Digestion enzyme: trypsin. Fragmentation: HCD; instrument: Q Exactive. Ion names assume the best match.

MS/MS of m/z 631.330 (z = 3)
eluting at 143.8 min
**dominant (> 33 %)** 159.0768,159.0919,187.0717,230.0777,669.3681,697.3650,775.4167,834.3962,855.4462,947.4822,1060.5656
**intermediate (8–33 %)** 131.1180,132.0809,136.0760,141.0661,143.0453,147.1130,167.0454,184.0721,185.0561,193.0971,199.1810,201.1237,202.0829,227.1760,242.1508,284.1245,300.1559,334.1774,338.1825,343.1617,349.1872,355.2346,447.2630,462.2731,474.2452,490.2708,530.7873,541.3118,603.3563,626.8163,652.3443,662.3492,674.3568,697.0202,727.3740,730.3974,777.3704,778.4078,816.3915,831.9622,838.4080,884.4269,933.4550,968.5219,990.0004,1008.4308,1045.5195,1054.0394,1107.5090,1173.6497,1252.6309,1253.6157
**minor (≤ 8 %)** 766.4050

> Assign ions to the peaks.
imm Y (136.0760), int(SA-18) (141.0661), y1 (147.1130), int(SA) (159.0768), int(LL-28) (199.1810), a2 (202.0829), int(LL) (227.1760), b2 (230.0777), int(GYL) (334.1774), b3 (343.1617), int(GYLL) (447.2630), y9(2+) (474.2452), y10(2+) (530.7873), y6 (662.3492), y13(2+) (697.3650), y15-18(2+) (766.4050), y15(2+) (775.4167), y7 (777.3704), y8-18 (816.3915), y16(2+) (831.9622), y8 (834.3962), y9 (947.4822), y10 (1060.5656), y11 (1173.6497)

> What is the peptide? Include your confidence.
NDLGVGYLLLGDNDSAKK
Conf.: very strong
Competing matches: nothing close

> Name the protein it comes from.
Aspartyl/asparaginyl beta-hydroxylase (Asph, Q8BSY0), residues 441 to 458.